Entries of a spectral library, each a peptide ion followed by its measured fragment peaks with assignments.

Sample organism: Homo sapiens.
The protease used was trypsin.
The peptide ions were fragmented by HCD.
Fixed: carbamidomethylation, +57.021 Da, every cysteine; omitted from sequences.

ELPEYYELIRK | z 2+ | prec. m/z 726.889
102.054 3 a1
110.070 3
111.189 1
120.080 2
125.184 1
125.291 1
128.303 1
129.832 1
135.536 1
136.075 4 Y immonium
146.029 1
147.112 1 y1
159.537 1
191.088 1
197.127 5
199.106 16 int(PE-CO)
201.011 1
215.138 46 a2
225.124 2 b2-H2O
227.102 28 int(PE)
243.133 11 b2
244.165 3
247.249 1
275.633 1
282.784 1
286.514 1
303.214 4 y2
308.338 2
322.176 2 b3-H2O
333.034 1
337.125 1
340.188 3 b3
362.175 3
375.616 1
378.780 1
390.163 10 int(PEY)
416.299 1 y3
422.402 1
451.220 2 b4-H2O
465.540 2
468.303 1
492.784 5 y7++
529.387 3 y4
533.982 1
541.784 3
557.305 2 y8++
593.623 2
596.820 2 y9-H2O++
597.331 3
605.824 100 y9++
658.423 11 y5
661.487 2
662.377 5 y10++
674.958 2
682.274 3 int(PEYYE)
708.439 3
717.880 5 precursor-H2O++
718.393 3
795.366 2 b6
818.078 2
821.483 19 y6
858.662 2
882.710 1
909.461 2
919.829 2
984.546 30 y7
1011.805 2
1113.585 18 y8
1135.337 2
1138.363 2
1178.040 2
1210.640 43 y9
Posterior probability: 99%

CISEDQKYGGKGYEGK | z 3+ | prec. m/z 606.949
128.070 5
129.102 47 y1-H2O
130.086 2 y1-NH3
133.043 10 a1
136.075 3 Y immonium
147.113 3 y1
155.118 6
161.038 6
169.097 3
175.119 6
183.113 4
186.123 12 y2-H2O
189.087 2 int(SE-CO)
201.105 5
204.134 15 y2
217.082 5 int(SE)
228.116 2
229.100 8
240.134 6
244.092 3 int(DQ)
246.127 100 a2
262.150 3
274.121 16 b2
303.213 3
315.166 2 y3-H2O
329.207 2
332.108 3 int(SED)
333.176 2 y3
349.135 3
361.153 4 b3
386.227 3
391.192 3
400.266 7
431.308 4
442.634 6
448.634 4
460.167 3 int(SEDQ)
464.616 3
478.651 4
479.735 3 y9++
490.261 2
493.164 3
497.319 5
497.623 4
525.829 2
527.638 15
528.610 2
529.308 2
533.641 3
542.153 4
543.782 3 y10++
553.261 7 y5
557.293 2
564.359 3
569.801 3
574.053 4
574.305 7
591.141 3
597.322 3
597.818 4
598.808 4 y11-H2O++
599.299 8 y11-NH3++
600.945 8 precursor-H2O+++
601.275 14 precursor-NH3+++
601.573 5
601.824 13
602.074 12
605.222 3 b5
632.337 2
636.359 3
657.403 8
665.324 10 y12++
669.680 3
691.336 3
697.359 4
703.364 2
703.697 3
709.314 3
712.380 4
720.840 3 y13-H2O++
729.845 8 y13++
738.378 3 y7
740.058 4
740.392 6
746.062 14
746.396 26
751.324 4
755.339 2
764.356 8 y14-H2O++
764.854 9 y14-NH3++
765.345 3
771.445 4
773.361 87 y14++
795.398 13 y8
808.349 2 b14++
829.902 6 y15++
900.487 2
958.461 17 y9
1086.555 4 y10
1342.588 3
Posterior probability: 99%

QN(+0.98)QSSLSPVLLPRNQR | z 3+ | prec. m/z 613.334
110.071 16
120.081 8
129.066 2
129.102 7
130.086 5
147.112 6
155.081 2
169.096 2
171.076 2
171.149 14
173.128 10 int(SL-CO)
175.118 5 y1
181.060 6
187.143 2
198.087 5
199.071 6
199.143 2
201.123 2 int(SL)
209.056 1
216.097 5 a2
217.133 5
218.150 1
225.097 2
226.082 15 b2-H2O
226.117 2
227.067 9 b2-NH3
228.133 1
244.093 15 b2
245.129 1
256.128 1
272.172 2
285.133 1
315.204 9
327.130 2
337.116 2
338.100 1
354.140 5 b3-H2O
355.124 21 b3-NH3
360.673 1
366.177 2
369.222 1
372.150 5 b3
384.187 13
392.806 1
397.130 1
414.160 2
424.144 4
428.285 5
438.207 1
442.157 7 b4-NH3
448.777 1 y7++
477.216 1
485.235 1
486.216 1
493.167 6
494.159 2
498.806 1
511.180 5
526.306 3
526.635 4
538.321 2 y9-NH3++
546.576 2
546.835 38 y9++
562.270 2
569.917 1
572.817 3
574.307 1
577.307 4
578.295 5
590.352 62 y10++
590.927 1
595.319 14
596.309 12
601.323 6
601.657 11
607.330 81 precursor-H2O+++
607.664 100 precursor-NH3+++
622.353 2
623.286 1
646.893 47 y11++
653.347 12 y5-NH3
677.352 2
681.402 5 y12-H2O++
690.409 42 y12++
690.910 44 y12++ isotope
706.713 1
715.914 2
716.415 6
721.901 3
725.414 6 y13-NH3++
733.925 67 y13++
760.346 1
766.429 4 y6-NH3
783.330 2
788.946 2 y14-H2O++
789.445 17 y14-NH3++
797.953 31 y14++
855.467 13 y15++
1044.450 2
1055.556 2
Posterior probability: 98%